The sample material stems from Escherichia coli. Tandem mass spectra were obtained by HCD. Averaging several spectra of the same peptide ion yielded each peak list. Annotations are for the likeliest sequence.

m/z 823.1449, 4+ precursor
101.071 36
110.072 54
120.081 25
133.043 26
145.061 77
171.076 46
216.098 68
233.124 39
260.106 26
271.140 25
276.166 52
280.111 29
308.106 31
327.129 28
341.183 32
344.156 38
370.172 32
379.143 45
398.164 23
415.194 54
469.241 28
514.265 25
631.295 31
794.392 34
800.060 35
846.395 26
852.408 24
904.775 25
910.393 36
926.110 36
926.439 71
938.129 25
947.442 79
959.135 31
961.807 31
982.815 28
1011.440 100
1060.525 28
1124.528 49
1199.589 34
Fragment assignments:
m/z 276.17: y2 +TR
m/z 910.39: y8
m/z 1011.44: y9 +T
m/z 1124.53: y10 +L
m/z 631.30: y11^2 +H
m/z 1199.59: y21^2
m/z 800.06: y21^3
m/z 926.11: y24^3 +C[+57.0215]FA
m/z 959.14: y25^3 +V
m/z 982.82: y26^3 +A
m/z 145.06: b2 +SG
m/z 216.10: b3 +A
m/z 344.16: b4 +Q
m/z 415.19: b5 +A
m/z 514.27: b6 +V
m/z 794.39: b15^2
m/z 846.40: y8-CH4SO
m/z 947.44: y9-CH4SO
m/z 1060.53: y10-CH4SO
m/z 327.13: b4-NH3
m/z 398.16: b5-NH3
m/z 260.11: internal VC[+57.0215]
m/z 271.14: internal AQA
m/z 280.11: internal C[+57.0215]F-CO
m/z 308.11: internal C[+57.0215]F
m/z 341.18: internal PDK
m/z 379.14: internal C[+57.0215]FA
m/z 469.24: internal PDKQ
m/z 101.07: imm. Q
m/z 110.07: imm. H
m/z 120.08: imm. F
m/z 133.04: imm. C(cam)
m/z 926.44: y24^3 M+1
Sequence: SGAQAVC[+57.0215]FAPDKQQVDVINHLTGEAM[+15.9949]TETR (fairly confident)
Mods: carbamidomethylation on C7 and oxidation on M26; Molecular formula: C137H221N41O49S2; Matched intensity: 86%; Backbone bonds with an ion: 12 of 29; From protein: Glyoxalase ElbB (elbB, P0ABU5); Protein positions: 32-61; Protein's organism: Escherichia coli; Residues the ladder does not order: S1-G2, C7-A9, P10-V15, D16-N19, G23-E28, T29-R30